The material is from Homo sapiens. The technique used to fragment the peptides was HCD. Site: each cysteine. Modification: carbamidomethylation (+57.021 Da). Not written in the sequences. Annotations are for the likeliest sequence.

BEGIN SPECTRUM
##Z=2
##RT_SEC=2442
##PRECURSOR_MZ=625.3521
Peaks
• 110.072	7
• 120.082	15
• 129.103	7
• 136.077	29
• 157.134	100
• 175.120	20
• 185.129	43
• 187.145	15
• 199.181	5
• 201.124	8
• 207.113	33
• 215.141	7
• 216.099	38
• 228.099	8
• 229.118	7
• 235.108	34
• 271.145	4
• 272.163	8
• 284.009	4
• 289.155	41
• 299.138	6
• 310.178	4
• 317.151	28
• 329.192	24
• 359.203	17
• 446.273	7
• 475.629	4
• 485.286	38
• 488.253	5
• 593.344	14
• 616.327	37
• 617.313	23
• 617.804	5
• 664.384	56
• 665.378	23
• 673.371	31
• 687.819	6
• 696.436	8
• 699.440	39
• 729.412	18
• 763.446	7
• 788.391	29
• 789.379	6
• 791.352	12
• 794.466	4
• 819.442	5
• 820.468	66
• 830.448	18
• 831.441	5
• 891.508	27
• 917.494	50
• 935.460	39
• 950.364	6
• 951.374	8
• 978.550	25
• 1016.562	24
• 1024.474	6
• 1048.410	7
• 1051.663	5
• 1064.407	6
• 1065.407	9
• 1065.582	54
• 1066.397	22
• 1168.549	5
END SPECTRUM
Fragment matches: y1 +R = 175.120, y4 +AVT = 446.273, y5 +F = 593.344, y6 +A = 664.384, y7 +V = 763.446, y8 +G = 820.468, y9 +A = 891.508, y10 +S = 978.550, y11 +S = 1065.582, b2 +AI = 185.129, b3 +S = 272.163, a2 = 157.134, int(SAG) = 216.099, Imm-F = 120.082
What it could be:
1. AISSAGVAFAVTR | 0.99
Mods: none
Molecular formula: C55H92N16O17
Monoisotopic mass: 1248.6826 Da
Mass error: +5.6 ppm
Source protein: Protein Wnt-4 (WNT4, P56705)
Taxon: Homo sapiens
Observed mass: 1248.690 Da